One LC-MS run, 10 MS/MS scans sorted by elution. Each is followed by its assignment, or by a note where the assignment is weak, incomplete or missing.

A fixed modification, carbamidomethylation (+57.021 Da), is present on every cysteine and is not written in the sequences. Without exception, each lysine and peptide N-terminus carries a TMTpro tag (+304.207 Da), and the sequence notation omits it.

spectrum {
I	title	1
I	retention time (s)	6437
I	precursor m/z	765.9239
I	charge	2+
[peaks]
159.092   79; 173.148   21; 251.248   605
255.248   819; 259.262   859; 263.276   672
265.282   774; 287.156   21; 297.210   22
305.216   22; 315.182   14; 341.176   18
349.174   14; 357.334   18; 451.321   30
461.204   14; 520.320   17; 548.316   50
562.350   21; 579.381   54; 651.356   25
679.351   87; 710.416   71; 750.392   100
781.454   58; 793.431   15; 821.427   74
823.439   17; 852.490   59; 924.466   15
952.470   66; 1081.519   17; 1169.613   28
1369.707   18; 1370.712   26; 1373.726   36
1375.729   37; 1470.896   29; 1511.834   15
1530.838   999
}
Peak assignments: y1 451.321 | y2 579.381 | y3 710.416 | y4 781.454 | y5 852.490 | y7 1169.613 | b2 548.316 | b3 679.351 | b4 750.392 | b5 821.427 | b6 952.470 | y2-NH3 562.350 | a2 520.320 | a3 651.356 | a5 793.431 | p 1530.838 | immonium W 159.092 | intact tag 305.216
Candidates:
- GWMAAMQK: probable
Elemental formula: C56[13C]14H113N13[15N]4O16S2
Error: -0.7 ppm
Intensity explained: 31%
Measured neutral mass: 1529.833 Da

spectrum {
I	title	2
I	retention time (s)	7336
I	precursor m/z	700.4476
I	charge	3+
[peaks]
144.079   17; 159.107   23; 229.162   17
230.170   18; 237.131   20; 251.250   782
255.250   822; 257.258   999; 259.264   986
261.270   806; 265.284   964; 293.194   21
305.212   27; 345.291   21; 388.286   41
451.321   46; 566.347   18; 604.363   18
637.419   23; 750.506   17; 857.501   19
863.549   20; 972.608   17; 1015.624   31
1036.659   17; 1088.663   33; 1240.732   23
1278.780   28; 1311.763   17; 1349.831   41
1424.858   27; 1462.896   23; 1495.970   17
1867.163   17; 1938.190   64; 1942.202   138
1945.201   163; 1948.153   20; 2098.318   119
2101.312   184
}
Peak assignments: y1 451.321 | y3 637.419 | y4 750.506 | y8 1495.970 | b3 604.363 | b4 1036.659 | b6 1278.780 | b7 1349.831 | b8 1462.896 | intact tag 305.212
Candidates:
- VAEKLEALSVK: probable
Elemental formula: C77[13C]21H170N16[15N]6O26
Error: +1.3 ppm
Intensity explained: 4%
Measured neutral mass: 2098.321 Da

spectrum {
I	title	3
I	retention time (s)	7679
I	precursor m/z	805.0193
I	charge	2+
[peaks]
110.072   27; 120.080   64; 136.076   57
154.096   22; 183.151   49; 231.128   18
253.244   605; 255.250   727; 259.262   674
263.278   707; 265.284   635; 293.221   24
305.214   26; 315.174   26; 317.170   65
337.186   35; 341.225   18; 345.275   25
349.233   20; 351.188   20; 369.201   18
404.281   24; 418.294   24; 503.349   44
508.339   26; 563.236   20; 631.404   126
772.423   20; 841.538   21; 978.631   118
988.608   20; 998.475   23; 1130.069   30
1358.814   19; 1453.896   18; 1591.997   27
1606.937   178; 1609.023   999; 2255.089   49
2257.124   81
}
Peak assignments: y2 508.339 | y6 978.631 | b1 404.281 | b2 503.349 | b3 631.404 | b5 841.538 | b6 988.608 | p 1609.023 | immonium F 120.080 | intact tag 305.214
Candidates:
- VVQPIFLGK: probable
Elemental formula: C65[13C]14H131N13[15N]4O17
Error: -1.2 ppm
Intensity explained: 26%
Measured neutral mass: 1608.024 Da

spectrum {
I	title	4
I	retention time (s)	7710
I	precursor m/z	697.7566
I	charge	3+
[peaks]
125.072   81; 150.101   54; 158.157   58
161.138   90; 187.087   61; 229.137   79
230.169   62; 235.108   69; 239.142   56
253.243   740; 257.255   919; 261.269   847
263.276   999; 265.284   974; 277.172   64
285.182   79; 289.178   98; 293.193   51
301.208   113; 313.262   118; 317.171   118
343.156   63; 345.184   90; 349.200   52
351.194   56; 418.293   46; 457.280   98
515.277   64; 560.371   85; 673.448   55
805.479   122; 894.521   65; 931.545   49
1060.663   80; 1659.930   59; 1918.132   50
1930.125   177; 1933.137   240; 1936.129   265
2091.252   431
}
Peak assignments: y4 805.479 | b1 418.293 | b3 560.371 | b4 673.448
Candidates:
- LAALTAADRVPWAK: probable
Elemental formula: C84[13C]14H161N21[15N]4O24
Error: -0.8 ppm
Intensity explained: 4%
Measured neutral mass: 2090.248 Da

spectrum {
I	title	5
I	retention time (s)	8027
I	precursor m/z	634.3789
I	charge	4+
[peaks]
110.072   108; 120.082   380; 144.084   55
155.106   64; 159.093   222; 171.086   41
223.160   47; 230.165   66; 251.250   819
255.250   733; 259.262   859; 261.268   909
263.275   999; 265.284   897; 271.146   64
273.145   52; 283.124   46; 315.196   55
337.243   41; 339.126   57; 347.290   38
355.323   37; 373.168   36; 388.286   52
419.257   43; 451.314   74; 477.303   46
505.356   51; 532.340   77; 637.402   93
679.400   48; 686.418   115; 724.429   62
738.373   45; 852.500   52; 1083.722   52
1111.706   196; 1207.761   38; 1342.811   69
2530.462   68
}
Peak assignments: y1 451.314 | y2 637.402 | y3 724.429 | y4 852.500 | b1 419.257 | b2 532.340 | b3 679.400 | b4 1111.706 | b6 2+ 686.418 | immonium F 120.082 | immonium W 159.093
Candidates:
- NLFKPYLPTQSWK: confident
Elemental formula: C103[13C]21H191N21[15N]6O28
Error: -0.5 ppm
Intensity explained: 17%
Measured neutral mass: 2533.486 Da

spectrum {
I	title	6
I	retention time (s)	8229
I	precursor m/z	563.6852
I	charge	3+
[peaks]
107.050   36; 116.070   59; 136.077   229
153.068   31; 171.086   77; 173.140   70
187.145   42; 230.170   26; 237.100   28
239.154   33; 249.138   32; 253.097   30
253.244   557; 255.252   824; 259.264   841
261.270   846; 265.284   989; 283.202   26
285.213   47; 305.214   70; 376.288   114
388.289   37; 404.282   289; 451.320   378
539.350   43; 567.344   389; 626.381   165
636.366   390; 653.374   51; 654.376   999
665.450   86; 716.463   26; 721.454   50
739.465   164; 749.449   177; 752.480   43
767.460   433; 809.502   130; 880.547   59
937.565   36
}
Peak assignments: y1 451.320 | y3 665.450 | y4 752.480 | y5 809.502 | b1 404.282 | b2 567.344 | b3 654.376 | b4 767.460 | b5 880.547 | b6 937.565 | b3-H2O 636.366 | b4-H2O 749.449 | a1 376.288 | a2 539.350 | a3 626.381 | a4 739.465 | immonium Y 136.077 | intact tag 305.214
Candidates:
- VYSILGSTLK: confident
Elemental formula: C66[13C]14H135N13[15N]4O21
Error: -1.9 ppm
Intensity explained: 47%
Measured neutral mass: 1688.034 Da

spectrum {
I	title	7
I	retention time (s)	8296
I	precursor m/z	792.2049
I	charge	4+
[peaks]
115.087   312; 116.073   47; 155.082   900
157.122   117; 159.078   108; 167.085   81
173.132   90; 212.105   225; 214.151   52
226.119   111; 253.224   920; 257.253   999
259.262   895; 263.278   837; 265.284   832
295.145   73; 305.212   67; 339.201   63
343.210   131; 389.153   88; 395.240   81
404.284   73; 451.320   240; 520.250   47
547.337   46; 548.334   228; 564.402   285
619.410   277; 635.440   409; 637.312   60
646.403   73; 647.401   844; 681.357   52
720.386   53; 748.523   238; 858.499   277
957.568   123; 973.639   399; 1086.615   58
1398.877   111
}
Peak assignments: y1 451.320 | y2 564.402 | y3 635.440 | y4 748.523 | y6 973.639 | y11 1398.877 | b1 404.284 | b3 548.334 | b4 647.401 | b7 858.499 | b8 957.568 | b9 1086.615 | a4 619.410 | internal PGA 226.119 | internal LPQ 339.201 | intact tag 305.212
Candidates:
- VSGVPGGVETGGPGGPGTPGASLPQLALK: probable
Elemental formula: C128[13C]14H235N33[15N]4O43
Error: +6.8 ppm
Intensity explained: 35%
Measured neutral mass: 3164.790 Da

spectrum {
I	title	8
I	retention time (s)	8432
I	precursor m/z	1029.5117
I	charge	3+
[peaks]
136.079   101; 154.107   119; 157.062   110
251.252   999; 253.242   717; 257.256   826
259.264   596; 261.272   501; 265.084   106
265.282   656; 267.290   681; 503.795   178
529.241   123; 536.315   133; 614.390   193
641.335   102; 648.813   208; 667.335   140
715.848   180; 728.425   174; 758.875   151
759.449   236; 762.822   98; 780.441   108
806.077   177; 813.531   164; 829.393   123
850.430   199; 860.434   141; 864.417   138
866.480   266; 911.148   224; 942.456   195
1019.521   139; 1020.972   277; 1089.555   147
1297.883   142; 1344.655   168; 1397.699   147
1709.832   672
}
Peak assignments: y2 614.390 | y3 728.425 | y8 2+ 667.335 | b5 866.480 | y9-NH3 2+ 715.848 | y10-H2O 2+ 758.875 | y12-NH3 2+ 864.417
Candidates:
- VMPFSSACGTPLSNFESNQNYK: possible
Measured neutral mass: 3085.513 Da

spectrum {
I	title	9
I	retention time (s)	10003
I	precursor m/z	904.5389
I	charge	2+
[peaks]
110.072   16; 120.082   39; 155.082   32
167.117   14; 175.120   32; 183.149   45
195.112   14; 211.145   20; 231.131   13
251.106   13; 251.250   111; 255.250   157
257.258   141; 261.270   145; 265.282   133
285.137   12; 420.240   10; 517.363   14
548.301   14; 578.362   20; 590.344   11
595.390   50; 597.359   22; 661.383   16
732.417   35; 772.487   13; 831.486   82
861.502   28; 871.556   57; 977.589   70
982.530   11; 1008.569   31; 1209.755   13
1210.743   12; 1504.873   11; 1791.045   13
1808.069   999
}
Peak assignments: y1 175.120 | y5 595.390 | y8 977.589 | b1 420.240 | b2 548.301 | b3 661.383 | b4 732.417 | b5 831.486 | y5-NH3 578.362 | p 1808.069
Candidates:
- DQLAVPWVPPLLR: probable
Elemental formula: C80[13C]7H139N19[15N]2O20
Error: -2.7 ppm
Intensity explained: 54%
Measured neutral mass: 1807.063 Da

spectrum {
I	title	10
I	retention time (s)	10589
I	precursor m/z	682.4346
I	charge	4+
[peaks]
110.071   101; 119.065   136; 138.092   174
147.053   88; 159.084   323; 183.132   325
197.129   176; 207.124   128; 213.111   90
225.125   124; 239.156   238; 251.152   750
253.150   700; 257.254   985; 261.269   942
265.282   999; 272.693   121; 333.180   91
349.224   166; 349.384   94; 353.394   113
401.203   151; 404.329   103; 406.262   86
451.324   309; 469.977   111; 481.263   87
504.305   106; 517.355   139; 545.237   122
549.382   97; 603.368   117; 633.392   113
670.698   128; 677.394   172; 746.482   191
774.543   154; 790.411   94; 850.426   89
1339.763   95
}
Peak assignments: y1 451.324 | y4 774.543 | b1 406.262 | b3 633.392 | b4 746.482
Candidates:
- TINIPLLTVVELTQLPLLK: probable
Elemental formula: C116[13C]14H226N24[15N]4O33
Error: -4.6 ppm
Intensity explained: 9%
Measured neutral mass: 2725.709 Da

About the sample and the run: The sample derives from Cricetulus griseus. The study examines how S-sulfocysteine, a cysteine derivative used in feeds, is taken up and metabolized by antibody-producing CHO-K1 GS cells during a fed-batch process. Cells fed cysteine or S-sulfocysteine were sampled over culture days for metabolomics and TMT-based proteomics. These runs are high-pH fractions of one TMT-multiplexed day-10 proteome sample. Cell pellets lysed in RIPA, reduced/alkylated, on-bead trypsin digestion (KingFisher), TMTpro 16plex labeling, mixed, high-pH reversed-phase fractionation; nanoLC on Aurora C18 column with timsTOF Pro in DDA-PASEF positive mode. Sample conditions: run type: fraction series; strain: CHO-K1 GS; material: cells; extract: tryptic peptides, high pH reversed-phase fraction; fraction: fraction 4. The proteins had been digested by trypsin. The experiment used timsTOF Pro as its mass spectrometer.